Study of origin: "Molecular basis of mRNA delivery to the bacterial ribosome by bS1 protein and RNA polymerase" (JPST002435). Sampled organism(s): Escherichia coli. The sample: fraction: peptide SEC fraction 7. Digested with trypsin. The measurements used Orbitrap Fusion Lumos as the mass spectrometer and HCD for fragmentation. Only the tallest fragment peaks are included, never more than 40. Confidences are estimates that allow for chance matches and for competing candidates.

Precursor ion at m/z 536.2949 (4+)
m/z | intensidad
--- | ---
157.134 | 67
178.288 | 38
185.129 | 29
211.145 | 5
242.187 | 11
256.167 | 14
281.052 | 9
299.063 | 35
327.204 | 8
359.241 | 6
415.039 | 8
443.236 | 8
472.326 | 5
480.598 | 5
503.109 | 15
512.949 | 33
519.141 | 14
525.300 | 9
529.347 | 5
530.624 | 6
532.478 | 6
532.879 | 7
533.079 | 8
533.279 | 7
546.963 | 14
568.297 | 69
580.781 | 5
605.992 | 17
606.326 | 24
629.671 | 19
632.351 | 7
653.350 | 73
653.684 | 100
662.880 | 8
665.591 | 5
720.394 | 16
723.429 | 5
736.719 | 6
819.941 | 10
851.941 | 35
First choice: AIAAIPEM[+15.9949]HELNIGHAIIGR [good, 90%]
Monoisotopic mass: 2141.1415 Da
Matched intensity: 62%
Cleavages seen: 6 of 19
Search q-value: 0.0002
Source protein: Pyridoxine 5'-phosphate synthase (pdxJ, P0A795)
Protein's organism: Escherichia coli
Observed mass: 2141.150 Da
Stretches of unproven order: A1-I2, P6-I13, G14-H15, A16-R20
Explained peaks: [(157.134, "a2"), (185.129, "b2"), (211.145, "internal-IP"), (256.167, "b3"), (327.204, "b4"), (529.347, "y5"), (568.297, "y15³⁺"), (605.992, "y16³⁺"), (606.326, "y16³⁺ isotope"), (629.671, "y17³⁺"), (653.350, "y18³⁺"), (653.684, "y18³⁺ isotope"), (723.429, "y7"), (819.941, "y15-CH4SO²⁺"), (851.941, "y15²⁺")]